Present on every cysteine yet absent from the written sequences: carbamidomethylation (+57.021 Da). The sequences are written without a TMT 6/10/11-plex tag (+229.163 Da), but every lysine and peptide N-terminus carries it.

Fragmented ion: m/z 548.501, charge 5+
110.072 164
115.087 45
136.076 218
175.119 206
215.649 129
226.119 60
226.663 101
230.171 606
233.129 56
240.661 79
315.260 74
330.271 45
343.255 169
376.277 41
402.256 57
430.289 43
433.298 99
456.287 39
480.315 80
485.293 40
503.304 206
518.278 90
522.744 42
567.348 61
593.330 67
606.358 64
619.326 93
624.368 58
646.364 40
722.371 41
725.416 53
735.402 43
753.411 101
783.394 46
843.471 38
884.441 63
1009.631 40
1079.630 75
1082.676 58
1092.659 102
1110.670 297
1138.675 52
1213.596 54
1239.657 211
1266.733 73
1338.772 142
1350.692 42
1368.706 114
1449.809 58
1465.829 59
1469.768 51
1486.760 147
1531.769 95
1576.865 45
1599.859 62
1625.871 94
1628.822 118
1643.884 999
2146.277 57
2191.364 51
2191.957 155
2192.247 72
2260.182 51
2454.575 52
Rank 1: IHSGEKPYECKECGK, 60% or LHSGEKPYECKECGK, 35%
Leucine and isoleucine cannot be told apart here.
Fragment matches (best match):
- 110.07: imm. H
- 136.08: imm. Y
- 230.17: cleaved tag
- 240.66: b2²⁺
- 315.26: a1
- 343.26: b1
- 376.28: y1
- 433.30: y2
- 480.32: b2
- 567.35: b3
- 593.33: y3
- 606.36: b4-H2O
- 624.37: b4
- 722.37: y4
- 725.42: a5
- 735.40: b5-H2O
- 753.41: b5
- 1079.63: y5
- 1082.68: a6
- 1092.66: b6-H2O
- 1110.67: b6
- 1239.66: y6
- 1350.69: y7-H2O
- 1368.71: y7
- 1531.77: y8
- 1628.82: y9

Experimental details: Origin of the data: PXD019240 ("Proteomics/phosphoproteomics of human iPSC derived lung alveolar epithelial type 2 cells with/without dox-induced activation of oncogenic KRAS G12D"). The material is from Homo sapiens. Protease used: trypsin. Instrument for these spectra: Q Exactive HF-X. These are deconvoluted peaks, so an ion of higher charge, the precursor included, can appear at its 1+ m/z.